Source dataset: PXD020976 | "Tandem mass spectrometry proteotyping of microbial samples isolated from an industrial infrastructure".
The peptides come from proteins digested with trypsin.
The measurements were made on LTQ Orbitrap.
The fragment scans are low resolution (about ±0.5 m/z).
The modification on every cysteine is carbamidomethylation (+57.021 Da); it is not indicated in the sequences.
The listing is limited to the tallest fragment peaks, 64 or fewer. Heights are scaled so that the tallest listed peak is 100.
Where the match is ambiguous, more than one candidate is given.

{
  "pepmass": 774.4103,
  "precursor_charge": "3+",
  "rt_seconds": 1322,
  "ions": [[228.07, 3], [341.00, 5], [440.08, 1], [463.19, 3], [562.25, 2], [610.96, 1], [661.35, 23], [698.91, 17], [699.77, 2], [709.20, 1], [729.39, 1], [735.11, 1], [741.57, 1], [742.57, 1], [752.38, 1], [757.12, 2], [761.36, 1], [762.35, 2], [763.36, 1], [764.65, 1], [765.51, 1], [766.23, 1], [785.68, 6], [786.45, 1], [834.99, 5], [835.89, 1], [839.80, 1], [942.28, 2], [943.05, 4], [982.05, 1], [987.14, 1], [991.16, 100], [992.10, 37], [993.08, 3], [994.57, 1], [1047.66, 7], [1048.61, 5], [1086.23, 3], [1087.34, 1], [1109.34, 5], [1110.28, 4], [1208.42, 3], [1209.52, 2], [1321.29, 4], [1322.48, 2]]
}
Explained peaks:
785.68 → y14++
834.99 → y15++ +V
942.28 → y17++ +SQ
991.16 → y18++ +P
661.35 → y18+++
1047.66 → y19++ +I
698.91 → y19+++
228.07 → b2 +LN
341.00 → b3 +I
Likeliest peptide: LNIPSQVSFDTDSAVIKPSFR
Estimated confidence: good
Modified residues: none
Backbone bonds with an ion: 5 of 20
Neutral mass: 2320.209 Da